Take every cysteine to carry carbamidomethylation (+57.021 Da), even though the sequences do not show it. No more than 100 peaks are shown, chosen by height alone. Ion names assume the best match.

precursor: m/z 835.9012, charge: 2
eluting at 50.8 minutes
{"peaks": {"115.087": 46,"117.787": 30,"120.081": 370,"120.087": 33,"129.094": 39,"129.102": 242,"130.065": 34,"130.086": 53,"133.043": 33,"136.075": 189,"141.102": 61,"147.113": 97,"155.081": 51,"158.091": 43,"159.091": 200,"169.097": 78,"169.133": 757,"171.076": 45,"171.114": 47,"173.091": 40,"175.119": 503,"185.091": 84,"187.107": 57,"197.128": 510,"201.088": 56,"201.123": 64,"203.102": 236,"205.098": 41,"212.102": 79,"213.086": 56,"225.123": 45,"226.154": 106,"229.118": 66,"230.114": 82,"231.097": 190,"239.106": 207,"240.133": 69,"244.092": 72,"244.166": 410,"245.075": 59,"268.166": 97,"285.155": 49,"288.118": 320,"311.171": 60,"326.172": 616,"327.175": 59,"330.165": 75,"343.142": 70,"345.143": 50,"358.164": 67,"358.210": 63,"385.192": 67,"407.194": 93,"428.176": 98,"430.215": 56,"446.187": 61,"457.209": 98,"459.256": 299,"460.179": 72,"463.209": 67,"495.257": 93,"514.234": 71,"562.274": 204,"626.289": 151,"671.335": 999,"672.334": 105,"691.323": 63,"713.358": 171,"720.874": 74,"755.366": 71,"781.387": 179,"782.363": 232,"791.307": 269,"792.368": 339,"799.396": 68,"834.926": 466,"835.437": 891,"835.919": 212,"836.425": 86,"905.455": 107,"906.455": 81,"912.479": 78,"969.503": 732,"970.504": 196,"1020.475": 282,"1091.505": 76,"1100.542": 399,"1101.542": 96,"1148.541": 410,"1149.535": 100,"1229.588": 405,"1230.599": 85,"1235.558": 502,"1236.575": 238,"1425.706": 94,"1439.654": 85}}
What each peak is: {"147.113": "y1", "244.166": "y2", "358.210": "y3", "459.256": "y4", "671.335": "y6", "799.396": "y7", "912.479": "y8", "969.503": "y9", "1100.542": "y10", "1229.588": "y11", "1425.706": "y13", "713.358": "y13^2+", "343.142": "b4", "129.102": "y1-H2O", "130.086": "y1-NH3", "226.154": "y2-H2O", "781.387": "y7-H2O", "782.363": "y7-NH3", "326.172": "int(PVE)", "385.192": "int(GMPV)", "428.176": "int(PDTN)", "430.215": "int(MGIQ)", "457.209": "int(MPVE)", "514.234": "int(PVEMG)", "327.175": "int(PVE) iso1", "672.334": "y6 iso1", "970.504": "y9 iso1", "1101.542": "y10 iso1", "1230.599": "y11 iso1"}
Peptide call: GGMPVEMGIQPDTNPK
Conf.: confident, 99%
Other contenders: nothing close
Formula: C70H115N19O24S2
Calculated monoisotopic mass: 1669.7804 Da
Mass error: +4.5 ppm
Explained intensity: 38%
Backbone bonds with an ion: 12 of 15
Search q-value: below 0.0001
Source protein: Uncharacterized protein (PANT1444_LOCUS6534, A0A7S0EF01)
Taxon: Phaeocystis antarctica
Probably co-isolated: TEGFSGADITEVCQR [z=2] - y1 175.119, b2 231.097, b3 288.118, y3 463.209, y4 562.274, y5 691.323, y6 792.368, y7 905.455, y8 1020.475, y10 1148.541, y13 1439.654

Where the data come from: Taxon: Phaeocystis antarctica. Enzyme used for proteolysis: trypsin. MS instrument: Q Exactive.